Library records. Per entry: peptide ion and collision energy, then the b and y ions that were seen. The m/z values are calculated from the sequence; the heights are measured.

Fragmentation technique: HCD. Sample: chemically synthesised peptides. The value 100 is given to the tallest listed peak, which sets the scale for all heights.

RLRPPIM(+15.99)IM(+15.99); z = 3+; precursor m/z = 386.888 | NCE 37
166.053(32) y1
213.650(11) b3 2+
262.177(19) b4 2+
270.192(7) b2
279.137(4) y2
310.703(18) b5 2+
367.245(100) b6 2+
426.294(4) b3
440.763(33) b7 2+
620.399(1) b5
733.483(4) b6

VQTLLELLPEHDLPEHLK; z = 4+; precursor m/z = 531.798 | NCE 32
147.113(4) y1
228.134(11) b2
260.197(4) y2
312.179(2) y5 2+
329.182(9) b3
397.256(5) y3
405.544(5) y10 3+
442.266(8) b4
494.764(23) y8 2+
526.298(3) y4
555.350(7) b5
559.285(3) y9 2+
607.812(100) y10 2+
623.351(17) y5
664.354(23) y11 2+
684.393(12) b6
720.896(8) y12 2+
736.435(7) y6
785.417(6) y13 2+
797.477(5) b7
841.959(5) y14 2+
851.462(9) y7
988.521(6) y8
989.536(3) b17 2+
1117.564(3) y9
1214.616(6) y10

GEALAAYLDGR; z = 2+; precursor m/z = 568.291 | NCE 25
187.071(28) b2
232.140(11) y2
258.108(77) b3
347.167(12) y3
371.193(18) b4
383.198(2) y7 2+
439.740(5) y8 2+
442.230(16) b5
460.251(19) y4
475.259(4) y9 2+
513.267(12) b6
623.315(49) y5
676.330(4) b7
694.352(78) y6
765.389(100) y7
789.414(2) b8
878.473(19) y8
949.510(13) y9